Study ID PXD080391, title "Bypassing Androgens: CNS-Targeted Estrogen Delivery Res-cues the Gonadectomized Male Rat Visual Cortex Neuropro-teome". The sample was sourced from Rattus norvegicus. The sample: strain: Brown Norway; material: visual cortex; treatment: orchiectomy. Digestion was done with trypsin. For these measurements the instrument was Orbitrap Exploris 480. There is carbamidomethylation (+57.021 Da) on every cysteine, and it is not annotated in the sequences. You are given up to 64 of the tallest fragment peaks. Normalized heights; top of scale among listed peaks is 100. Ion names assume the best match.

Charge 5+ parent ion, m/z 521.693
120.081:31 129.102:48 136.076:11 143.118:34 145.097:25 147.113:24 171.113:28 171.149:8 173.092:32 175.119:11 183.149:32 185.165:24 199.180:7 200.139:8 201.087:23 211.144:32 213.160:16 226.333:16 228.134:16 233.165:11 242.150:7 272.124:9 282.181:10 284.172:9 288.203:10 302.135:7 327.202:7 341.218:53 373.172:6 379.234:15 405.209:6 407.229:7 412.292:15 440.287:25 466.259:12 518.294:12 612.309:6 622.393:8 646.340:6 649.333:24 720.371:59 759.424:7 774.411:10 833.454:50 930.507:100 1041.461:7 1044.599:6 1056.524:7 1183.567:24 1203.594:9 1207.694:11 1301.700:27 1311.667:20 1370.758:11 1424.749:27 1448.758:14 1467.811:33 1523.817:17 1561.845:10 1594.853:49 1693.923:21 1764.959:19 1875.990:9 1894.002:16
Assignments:
| m/z | ion |
|---|---|
| 147.113 | y1 |
| 284.172 | y2 |
| 612.309 | y5 |
| 1183.567 | y10 |
| 1311.667 | y11 |
| 1424.749 | y12 |
| 1523.817 | y13 |
| 1594.853 | y14 |
| 1693.923 | y15 |
| 1764.959 | y16 |
| 1894.002 | y17 |
| 213.160 | b2 |
| 341.218 | b3 |
| 440.287 | b4 |
| 129.102 | y1-H2O |
| 1875.990 | y17-H2O |
| 622.393 | b6-H2O |
| 185.165 | a2 |
| 412.292 | a4 |
| 242.150 | int AVA |
| 272.124 | int AEA |
| 302.135 | int TAE |
| 327.202 | int VQV |
| 373.172 | int TAEA |
ID: IVQVVTAEAVAVLKGEQEKEAQHK
Confidence: confident
PTMs: none; Formula: C114H194N32O37; Share of listed intensity explained: 37%; Bond coverage: 14 of 23; Source protein: Microtubule-associated protein 2 (Map2, P15146); Protein positions: 94-117; Measured neutral mass: 2603.429 Da; Residues whose order the peaks leave open: I1-V2, V5-A7, G15-K19, E20-Q22